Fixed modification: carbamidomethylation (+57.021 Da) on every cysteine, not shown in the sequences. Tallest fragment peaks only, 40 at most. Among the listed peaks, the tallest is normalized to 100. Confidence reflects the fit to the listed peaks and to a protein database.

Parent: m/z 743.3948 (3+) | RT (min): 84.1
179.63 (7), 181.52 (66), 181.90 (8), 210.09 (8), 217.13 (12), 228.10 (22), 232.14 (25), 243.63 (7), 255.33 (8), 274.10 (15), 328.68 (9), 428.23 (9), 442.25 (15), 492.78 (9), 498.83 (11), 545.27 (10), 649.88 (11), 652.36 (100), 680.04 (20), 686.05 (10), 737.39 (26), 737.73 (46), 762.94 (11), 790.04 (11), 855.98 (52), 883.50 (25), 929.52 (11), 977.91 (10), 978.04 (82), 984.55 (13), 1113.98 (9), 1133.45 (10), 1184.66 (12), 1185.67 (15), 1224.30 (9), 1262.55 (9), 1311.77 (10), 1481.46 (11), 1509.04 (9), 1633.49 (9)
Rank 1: DGTPFWNLLTVTPIKTPDGR
Confidence: high
Calculated monoisotopic mass: 2227.1637 Da; Mass error: -0.5 ppm; Explained intensity: 62%; Backbone bonds with an ion: 10 of 19; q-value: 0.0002; Protein match: Phototropin (PHOT, Q8LPD9); Protein's organism: Chlamydomonas reinhardtii
Peak assignments: y17^3 (652.36), y17^2 (978.04), y15^2 (855.98), parent-NH3^3 (737.73), parent-H2O^3 (737.39), y2 (232.14), y8 (883.50), b3 (274.10), y11 isotope (1185.67), y8^2 (442.25), y9 (984.55), y11 (1184.66), y16^2 (929.52), y14^2 (762.94), y5 (545.27), y18^3 (686.05), y9^2 (492.78)

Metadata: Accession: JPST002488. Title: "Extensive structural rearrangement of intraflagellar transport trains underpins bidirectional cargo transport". The sample was taken from Chlamydomonas reinhardtii. The sample: strain: CC-4422 (dhc1b-3, mt+); genotype: dhc1b-3 temperature-sensitive dynein-2 heavy chain mutant; material: cilia; treatment: 34 °C for 10 hours, in situ DSSO cross-linking; medium: Tris-acetate-phosphate (TAP); extract: DSSO cross-linked peptides, size exclusion chromatography fraction; fraction: SEC C4. Digestion was done with trypsin. Tandem mass spectra were obtained on Orbitrap Eclipse.